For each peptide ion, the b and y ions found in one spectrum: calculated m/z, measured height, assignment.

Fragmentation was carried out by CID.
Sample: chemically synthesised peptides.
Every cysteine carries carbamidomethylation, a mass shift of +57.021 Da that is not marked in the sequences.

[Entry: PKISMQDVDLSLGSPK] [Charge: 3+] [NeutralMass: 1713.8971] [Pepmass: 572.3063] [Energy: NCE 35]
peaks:
194.613[20] = y4(2+)
226.155[150] = b2
244.166[180] = y2
251.155[20] = y5(2+)
279.159[20] = b5(2+)
294.671[20] = y6(2+)
331.198[240] = y3
339.239[80] = b3
343.189[60] = b6(2+)
351.213[60] = y7(2+)
388.219[380] = y4
400.702[450] = b7(2+)
408.727[100] = y8(2+)
426.271[160] = b4
450.236[250] = b8(2+)
458.261[140] = y9(2+)
501.303[809] = y5
507.750[999] = b9(2+)
515.774[300] = y10(2+)
557.312[519] = b5
564.292[509] = b10(2+)
579.804[20] = y11(2+)
588.335[909] = y6
607.808[220] = b11(2+)
645.324[50] = y12(2+)
664.350[210] = b12(2+)
685.370[200] = b6
688.840[20] = y13(2+)
692.861[230] = b13(2+)
701.419[649] = y7
736.377[300] = b14(2+)
745.382[170] = y14(2+)
784.903[100] = b15(2+)
800.397[210] = b7
809.429[90] = y15(2+)
816.446[979] = y8
899.466[130] = b8
915.515[130] = y9
1014.492[100] = b9
1030.542[100] = y10
1127.577[20] = b10
1214.609[20] = b11
//

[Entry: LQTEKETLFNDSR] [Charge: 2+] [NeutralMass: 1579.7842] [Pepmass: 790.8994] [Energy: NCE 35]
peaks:
242.150[80] = b2
262.151[619] = y2
343.198[60] = b3
377.178[50] = y3
415.716[10] = b7(2+)
426.714[30] = y7(2+)
472.240[70] = b4
491.221[210] = y4
545.793[20] = b9(2+)
555.283[180] = y9(2+)
600.335[80] = b5
619.804[90] = y10(2+)
638.289[589] = y5
660.328[20] = b11(2+)
670.328[699] = y11(2+)
703.844[20] = b12(2+)
729.378[240] = b6
734.357[130] = y12(2+)
751.373[330] = y6
830.425[120] = b7
852.421[789] = y7
943.509[250] = b8
981.464[999] = y8
1090.578[140] = b9
1109.559[599] = y9
1204.621[40] = b10
1238.601[250] = y10
1319.648[809] = b11
1339.649[470] = y11
1406.680[40] = b12
//

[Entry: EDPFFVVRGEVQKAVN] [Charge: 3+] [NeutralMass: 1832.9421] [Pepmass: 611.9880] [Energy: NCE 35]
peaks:
245.077[33] = b2
329.698[22] = y6(2+)
431.261[33] = y4
489.198[22] = b4
495.756[22] = b8(2+)
500.780[266] = y9(2+)
550.315[999] = y10(2+)
559.320[78] = y5
588.788[33] = b10(2+)
599.849[400] = y11(2+)
636.266[22] = b5
638.322[22] = b11(2+)
658.388[55] = y6
673.383[167] = y12(2+)
702.351[22] = b12(2+)
735.335[22] = b6
746.917[67] = y13(2+)
787.431[22] = y7
795.444[355] = y14(2+)
801.917[211] = b14(2+)
844.452[55] = y8
851.452[144] = b15(2+)
852.957[33] = y15(2+)
//

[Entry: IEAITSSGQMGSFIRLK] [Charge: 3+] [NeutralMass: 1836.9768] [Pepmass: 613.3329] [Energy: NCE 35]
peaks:
243.134[100] = b2
314.171[70] = b3
427.255[30] = b4
568.816[30] = y10(2+)
655.848[70] = y12(2+)
706.372[240] = y13(2+)
763.482[170] = y6
789.901[30] = b15(2+)
798.432[999] = y15(2+)
820.504[20] = y7
862.954[120] = y16(2+)
//

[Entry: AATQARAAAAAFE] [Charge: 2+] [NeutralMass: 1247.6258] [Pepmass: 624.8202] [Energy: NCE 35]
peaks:
295.129[529] = y2
366.166[220] = y3
406.722[50] = b9(2+)
437.203[180] = y4
442.241[210] = b10(2+)
443.225[80] = b5
477.759[659] = b11(2+)
503.259[30] = y10(2+)
508.240[170] = y5
551.294[959] = b12(2+)
553.783[60] = y11(2+)
579.277[50] = y6
589.302[20] = y12(2+)
599.326[80] = b6
650.314[20] = y7
670.363[60] = b7
741.400[310] = b8
806.416[30] = y8
812.437[380] = b9
877.453[30] = y9
883.474[669] = b10
954.512[999] = b11
1005.511[10] = y10
1101.580[40] = b12
//